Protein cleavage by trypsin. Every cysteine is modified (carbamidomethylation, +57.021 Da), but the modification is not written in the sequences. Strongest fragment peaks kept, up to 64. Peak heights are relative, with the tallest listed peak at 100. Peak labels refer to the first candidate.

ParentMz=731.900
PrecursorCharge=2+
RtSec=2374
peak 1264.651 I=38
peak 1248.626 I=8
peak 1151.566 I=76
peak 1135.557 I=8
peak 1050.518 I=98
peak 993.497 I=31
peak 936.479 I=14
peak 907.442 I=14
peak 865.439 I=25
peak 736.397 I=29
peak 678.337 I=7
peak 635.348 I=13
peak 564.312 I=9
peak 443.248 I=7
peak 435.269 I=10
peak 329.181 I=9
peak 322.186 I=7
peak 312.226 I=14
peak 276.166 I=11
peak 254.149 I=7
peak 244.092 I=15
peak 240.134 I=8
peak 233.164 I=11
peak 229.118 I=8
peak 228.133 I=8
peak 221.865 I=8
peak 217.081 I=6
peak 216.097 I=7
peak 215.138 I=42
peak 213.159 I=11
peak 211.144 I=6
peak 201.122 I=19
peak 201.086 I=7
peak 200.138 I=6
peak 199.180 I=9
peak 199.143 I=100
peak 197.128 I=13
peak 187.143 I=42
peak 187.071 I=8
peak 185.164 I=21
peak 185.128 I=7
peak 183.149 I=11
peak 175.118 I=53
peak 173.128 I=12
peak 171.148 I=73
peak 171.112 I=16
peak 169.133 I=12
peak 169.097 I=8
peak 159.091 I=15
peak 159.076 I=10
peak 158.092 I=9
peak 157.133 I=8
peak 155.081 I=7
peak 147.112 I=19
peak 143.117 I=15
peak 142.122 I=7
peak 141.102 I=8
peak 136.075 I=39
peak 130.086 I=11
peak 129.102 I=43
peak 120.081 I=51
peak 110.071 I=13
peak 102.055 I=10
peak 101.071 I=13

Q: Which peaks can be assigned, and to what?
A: 175.118 [y(1) +R] | 322.186 [y(2) +F] | 435.269 [y(3) +L] | 564.312 [y(4) +E] | 635.348 [y(5) +A] | 736.397 [y(6) +T] | 865.439 [y(7) +E] | 936.479 [y(8) +A] | 993.497 [y(9) +G] | 1050.518 [y(10) +G] | 1151.566 [y(11) +T] | 1264.651 [y(12) +L] | 199.143 [b(2) +VV] | 312.226 [b(3) +L] | 158.092 [y(1)-NH3] | 171.148 [a(2)] | 159.076 [internal-TG] | 185.164 [internal-VL-CO] | 187.143 [internal-LT-CO] | 197.128 [internal-LT-H2O] | 201.086 [internal-AE] | 213.159 [internal-VL] | 215.138 [internal-LT] | 216.097 [internal-TGG] | 329.181 [internal-LTGG] | 102.055 [Imm-E] | 120.081 [Imm-F]

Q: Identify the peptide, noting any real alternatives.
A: {"VVLTGGAETAELFR": "99%"}

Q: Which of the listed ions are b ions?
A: b2 and b3.

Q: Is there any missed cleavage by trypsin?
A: None present.

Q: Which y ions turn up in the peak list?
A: y1, y2, y3, y4, y5, y6, y7, y8, y9, y10, y11 and y12.

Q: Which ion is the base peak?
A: At m/z 199.143 the ion is b(2), which denotes the first 2 residues (VV), charge 1+.